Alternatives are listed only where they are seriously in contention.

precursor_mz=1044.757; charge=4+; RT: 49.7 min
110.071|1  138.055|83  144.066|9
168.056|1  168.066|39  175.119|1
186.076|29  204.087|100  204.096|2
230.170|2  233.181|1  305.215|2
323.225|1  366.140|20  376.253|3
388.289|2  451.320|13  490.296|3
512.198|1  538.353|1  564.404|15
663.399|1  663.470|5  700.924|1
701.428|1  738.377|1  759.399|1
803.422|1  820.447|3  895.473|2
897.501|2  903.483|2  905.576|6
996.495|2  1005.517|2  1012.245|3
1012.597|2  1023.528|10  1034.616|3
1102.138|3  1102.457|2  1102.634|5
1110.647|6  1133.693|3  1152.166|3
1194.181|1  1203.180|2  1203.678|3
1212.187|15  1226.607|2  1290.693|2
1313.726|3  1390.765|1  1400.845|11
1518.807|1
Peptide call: [+304.2071]-ANTTQPGIVEGGQVLK[+304.2071] plus an N-glycan near 1956 Da; its composition is open (confidence 90%)
Observed mass: 4174.999 Da
Ions assigned: ox HexNAc fragment at 138.06; ox HexNAc fragment at 144.07; ox HexNAc-2H2O at 168.07; ox HexNAc-H2O at 186.08; ox HexNAc at 204.09; cleaved tag at 305.22; ox HexHexNAc at 366.14; b1 at 376.25; y1 at 451.32; b2 at 490.30; ox HexHexNAcFuc at 512.20; y2 at 564.40; y3 at 663.47; y11^2 at 700.92; y11^2 iso1 at 701.43; b5-NH3 at 803.42; b5 at 820.45; y6 at 905.58; y7 at 1034.62; Y0^2 at 1110.65; y8 at 1133.69; Y1^2 at 1212.19; Y2^2 at 1313.73; y11 at 1400.85

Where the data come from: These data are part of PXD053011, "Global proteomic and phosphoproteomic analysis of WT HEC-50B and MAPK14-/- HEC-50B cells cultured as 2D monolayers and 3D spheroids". Sample origin: Homo sapiens. Protein digestion was performed with trypsin. How were the spectra acquired? On Orbitrap Exploris 480, using HCD.